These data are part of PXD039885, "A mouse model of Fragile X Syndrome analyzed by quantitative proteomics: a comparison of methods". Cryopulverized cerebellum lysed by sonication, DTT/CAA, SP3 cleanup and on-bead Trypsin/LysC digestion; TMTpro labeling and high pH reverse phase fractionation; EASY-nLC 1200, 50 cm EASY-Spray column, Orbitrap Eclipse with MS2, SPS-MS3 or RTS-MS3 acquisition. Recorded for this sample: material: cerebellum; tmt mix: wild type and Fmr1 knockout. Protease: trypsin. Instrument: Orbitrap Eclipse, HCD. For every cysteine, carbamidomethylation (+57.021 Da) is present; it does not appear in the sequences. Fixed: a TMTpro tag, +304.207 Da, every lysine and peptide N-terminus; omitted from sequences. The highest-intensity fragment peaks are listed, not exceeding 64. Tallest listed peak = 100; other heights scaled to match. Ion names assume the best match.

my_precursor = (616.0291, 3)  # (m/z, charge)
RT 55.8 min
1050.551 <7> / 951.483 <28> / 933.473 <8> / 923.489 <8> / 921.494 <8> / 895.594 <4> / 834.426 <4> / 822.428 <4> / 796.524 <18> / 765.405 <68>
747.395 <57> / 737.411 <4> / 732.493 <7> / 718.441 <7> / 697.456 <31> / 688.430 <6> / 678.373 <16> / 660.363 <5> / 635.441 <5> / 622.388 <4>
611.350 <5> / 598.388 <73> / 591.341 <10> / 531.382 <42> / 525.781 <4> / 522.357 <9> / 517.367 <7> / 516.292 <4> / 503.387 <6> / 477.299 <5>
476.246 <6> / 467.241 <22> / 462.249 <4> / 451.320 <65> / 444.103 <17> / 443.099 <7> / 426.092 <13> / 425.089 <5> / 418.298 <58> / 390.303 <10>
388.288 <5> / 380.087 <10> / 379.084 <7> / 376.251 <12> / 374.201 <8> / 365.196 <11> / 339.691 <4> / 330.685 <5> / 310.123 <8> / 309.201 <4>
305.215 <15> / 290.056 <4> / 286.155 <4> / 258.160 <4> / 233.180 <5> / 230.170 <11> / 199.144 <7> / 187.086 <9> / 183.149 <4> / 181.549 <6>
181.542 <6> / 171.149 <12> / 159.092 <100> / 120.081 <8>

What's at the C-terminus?
Lysine (K)

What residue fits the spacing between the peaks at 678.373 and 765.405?
The gap is 87.032, which matches serine (S), residue mass 87.032.

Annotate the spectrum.
451.320 [y1 +K], 598.388 [y2 +F], 697.456 [y3 +V], 796.524 [y4 +V], 895.594 [y5 +V], 376.251 [b1 +A], 477.299 [b2 +T], 591.341 [b3 +N], 678.373 [b4 +S], 765.405 [b5 +S], 951.483 [b6 +W], 1050.551 [b7 +V], 660.363 [b4-H2O], 747.395 [b5-H2O], 933.473 [b6-H2O], 737.411 [a5], 923.489 [a6], 171.149 [int VV-CO], 199.144 [int VV], 258.160 [int WV-CO], 286.155 [int WV], 120.081 [F immonium], 159.092 [W immonium], 305.215 [cleaved tag]

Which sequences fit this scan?
ATNSSWVVVFK [firm]